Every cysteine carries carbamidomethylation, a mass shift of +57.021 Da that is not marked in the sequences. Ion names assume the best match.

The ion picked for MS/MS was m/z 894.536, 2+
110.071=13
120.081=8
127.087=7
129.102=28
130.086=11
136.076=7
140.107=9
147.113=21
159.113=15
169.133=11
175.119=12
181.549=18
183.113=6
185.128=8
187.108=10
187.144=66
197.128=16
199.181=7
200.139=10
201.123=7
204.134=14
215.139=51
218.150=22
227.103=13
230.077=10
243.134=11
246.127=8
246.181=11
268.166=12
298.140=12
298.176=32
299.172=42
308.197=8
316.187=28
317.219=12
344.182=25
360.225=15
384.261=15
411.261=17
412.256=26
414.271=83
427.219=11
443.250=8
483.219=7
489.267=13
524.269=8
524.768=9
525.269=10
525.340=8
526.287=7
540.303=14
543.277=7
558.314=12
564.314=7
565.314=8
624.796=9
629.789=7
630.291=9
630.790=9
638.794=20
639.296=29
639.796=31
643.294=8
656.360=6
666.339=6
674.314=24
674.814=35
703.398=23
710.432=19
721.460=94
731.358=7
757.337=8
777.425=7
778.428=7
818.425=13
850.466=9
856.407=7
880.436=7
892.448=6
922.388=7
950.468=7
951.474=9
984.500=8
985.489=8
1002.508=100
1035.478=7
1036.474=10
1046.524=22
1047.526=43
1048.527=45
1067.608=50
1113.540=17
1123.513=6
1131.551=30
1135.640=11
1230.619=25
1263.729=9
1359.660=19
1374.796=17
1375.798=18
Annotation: y1 +K 147.113, y2 +A 218.150, y3 +V 317.219, y4 +P 414.271, y7 +PPI 721.460, y10 +DK(+56.03)D 1135.640, y11 +K 1263.729, b2 +IA 185.128, b3 +N 299.172, b4 +I 412.256, b5 +L 525.340, b9 1067.608, b12 +PPI 1374.796, y1-H2O 129.102, y1-NH3 130.086, y2-H2O 200.139, y2-NH3 201.123, a4 384.261, internal-PVA 268.166, internal-PPI 308.197, internal-KDK(+56.03)D 543.277, b12+i 1375.798
Best match: IANILKDK(+56.03)DPPIPVAK, 0.85
Mods: propionylation on K8
Chemical formula: C83H142N20O23
Monoisotopic mass: 1787.0557 Da
Share of listed intensity explained: 30%
Bond coverage: 10 of 15
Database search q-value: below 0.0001
Protein match: Protein disulfide-isomerase A4 (PDIA4, P13667)
Protein positions: 104-119
Species: Homo sapiens
Measured neutral mass: 1787.057 Da
Order not fixed by the main ion series: I1-A2, D7-D9, P10-I12

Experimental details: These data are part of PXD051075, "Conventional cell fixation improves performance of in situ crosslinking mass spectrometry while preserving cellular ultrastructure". Organisms in this study: Escherichia coli and Homo sapiens. Experimental condition: strain: A549; material: cells; treatment: no fixation; dose: 1 mM labeling reagent; time: 30 min labeling; medium: Ham's F-12K with 10% FBS. Protease for the digest: trypsin. The instrument in this experiment was Orbitrap Eclipse; ions were fragmented by HCD.